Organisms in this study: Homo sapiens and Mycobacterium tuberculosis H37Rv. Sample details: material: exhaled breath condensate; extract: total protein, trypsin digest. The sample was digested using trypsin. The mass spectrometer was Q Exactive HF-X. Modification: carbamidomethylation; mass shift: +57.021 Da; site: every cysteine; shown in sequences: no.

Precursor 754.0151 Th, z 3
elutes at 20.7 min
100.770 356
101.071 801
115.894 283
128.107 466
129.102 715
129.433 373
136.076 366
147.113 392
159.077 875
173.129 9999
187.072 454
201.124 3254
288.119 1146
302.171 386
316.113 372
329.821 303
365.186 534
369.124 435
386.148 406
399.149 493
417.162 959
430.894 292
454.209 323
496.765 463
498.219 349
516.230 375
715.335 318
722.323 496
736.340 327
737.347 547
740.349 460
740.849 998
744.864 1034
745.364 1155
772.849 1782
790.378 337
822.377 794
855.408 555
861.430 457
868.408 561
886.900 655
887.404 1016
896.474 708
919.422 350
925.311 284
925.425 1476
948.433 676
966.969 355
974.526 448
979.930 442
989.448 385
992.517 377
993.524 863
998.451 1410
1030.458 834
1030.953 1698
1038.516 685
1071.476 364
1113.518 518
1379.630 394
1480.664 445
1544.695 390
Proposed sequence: TVTGEEVTM[+15.9949]EELGGAHTHM[+15.9949]AK
How sure: firm, 99%
Cleavages seen: 12 of 20 | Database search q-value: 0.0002 | Species: Mycobacterium tuberculosis
Peak labels:
  129.102 y1-H2O
  147.113 y1
  159.077 int TG
  173.129 a2
  187.072 int GE
  201.124 b2
  288.119 int TGE
  302.171 b3
  316.113 int GEE
  365.186 y3
  386.148 int THM[+15.9949]
  417.162 int TGEE
  454.209 y9-H2O 2+
  722.323 y13 2+
  740.349 y6
  740.849 y14-CH4SO 2+
  772.849 y14 2+
  790.378 y15-CH4SO 2+
  822.377 y15 2+
  861.430 y9-CH4SO
  868.408 y8
  886.900 y16 2+
  887.404 y16 2+ iso1
  925.425 y9
  948.433 b18 2+
  979.930 y18 2+
  1030.458 y19 2+
  1030.953 y19 2+ iso1
  1038.516 y10
  1071.476 y20-NH3 2+
  1379.630 y13-CH4SO
  1544.695 y14